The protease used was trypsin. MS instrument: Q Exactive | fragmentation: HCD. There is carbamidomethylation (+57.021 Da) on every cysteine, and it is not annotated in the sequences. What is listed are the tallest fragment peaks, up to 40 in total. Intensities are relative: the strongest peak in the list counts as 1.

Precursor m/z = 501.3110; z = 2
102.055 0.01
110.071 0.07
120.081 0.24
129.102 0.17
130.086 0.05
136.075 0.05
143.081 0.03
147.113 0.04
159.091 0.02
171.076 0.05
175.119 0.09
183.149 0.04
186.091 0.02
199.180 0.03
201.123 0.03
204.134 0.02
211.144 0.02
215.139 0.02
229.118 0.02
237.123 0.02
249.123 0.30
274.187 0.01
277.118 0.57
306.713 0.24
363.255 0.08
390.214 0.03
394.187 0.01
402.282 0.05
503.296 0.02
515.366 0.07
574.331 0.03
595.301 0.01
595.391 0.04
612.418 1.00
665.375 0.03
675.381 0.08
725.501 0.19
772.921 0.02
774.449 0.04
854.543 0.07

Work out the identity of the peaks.
175.119	y1 +R
274.187	y2 +V
402.282	y3 +K
515.366	y4 +I
612.418	y5 +P
306.713	y5++
725.501	y6 +I
363.255	y6++
854.543	y7 +E
277.118	b2 +FE
595.391	y5-NH3
249.123	a2
183.149	int IP-CO
211.144	int IP
102.055	imm. E
120.081	imm. F

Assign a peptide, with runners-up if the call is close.
FEIPIKVR
Conf.: near certain